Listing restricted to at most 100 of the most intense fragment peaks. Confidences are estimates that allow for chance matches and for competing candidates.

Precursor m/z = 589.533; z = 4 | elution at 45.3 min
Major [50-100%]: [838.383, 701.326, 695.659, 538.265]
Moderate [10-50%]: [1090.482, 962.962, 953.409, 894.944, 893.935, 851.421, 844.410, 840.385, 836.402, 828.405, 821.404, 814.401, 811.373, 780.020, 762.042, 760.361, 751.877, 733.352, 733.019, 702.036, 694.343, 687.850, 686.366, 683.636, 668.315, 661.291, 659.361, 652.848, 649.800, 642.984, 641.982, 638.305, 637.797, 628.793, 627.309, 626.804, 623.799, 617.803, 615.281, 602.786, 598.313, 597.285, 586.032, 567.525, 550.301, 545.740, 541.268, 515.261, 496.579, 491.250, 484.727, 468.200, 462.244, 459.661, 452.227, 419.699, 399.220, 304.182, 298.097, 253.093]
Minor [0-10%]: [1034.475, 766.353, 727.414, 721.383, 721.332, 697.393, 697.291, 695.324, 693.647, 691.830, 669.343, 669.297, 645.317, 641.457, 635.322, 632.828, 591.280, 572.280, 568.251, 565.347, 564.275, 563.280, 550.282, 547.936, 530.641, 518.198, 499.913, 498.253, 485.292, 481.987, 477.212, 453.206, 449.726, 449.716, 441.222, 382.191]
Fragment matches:
419.70 y6 2+
468.20 y7-H2O 2+
477.21 y7 2+
484.73 b8 2+
538.27 y4
541.27 b9 2+
545.74 y8 2+
563.28 y13 3+
628.79 y10-H2O 2+
637.80 y10 2+
641.98 y15 3+
668.32 b6
694.34 y11 2+
695.32 y16 3+
701.33 y5
733.02 y17 3+
733.35 y17 3+ M+1
762.04 y18 3+
838.38 y6
844.41 y13 2+
893.94 y14 2+
953.41 y7
1090.48 y8
Candidate: ASLC[Carbamidomethyl]HVYHLALHDHYYEAR (confident)
Modified residues: carbamidomethylation on C4
Chemical formula: C106H151N31O29S
Calculated mass: 2354.1015 Da
Backbone bonds with an ion: 13 of 18
Observed mass: 2354.103 Da

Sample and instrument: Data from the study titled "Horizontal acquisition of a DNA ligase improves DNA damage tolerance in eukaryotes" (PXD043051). organism=Adineta vaga. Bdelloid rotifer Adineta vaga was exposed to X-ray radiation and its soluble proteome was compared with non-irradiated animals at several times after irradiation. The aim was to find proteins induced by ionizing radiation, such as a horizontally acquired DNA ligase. Conditions of this sample: material: whole animal soluble protein extract. The digestion used trypsin. Which instrument? timsTOF Pro.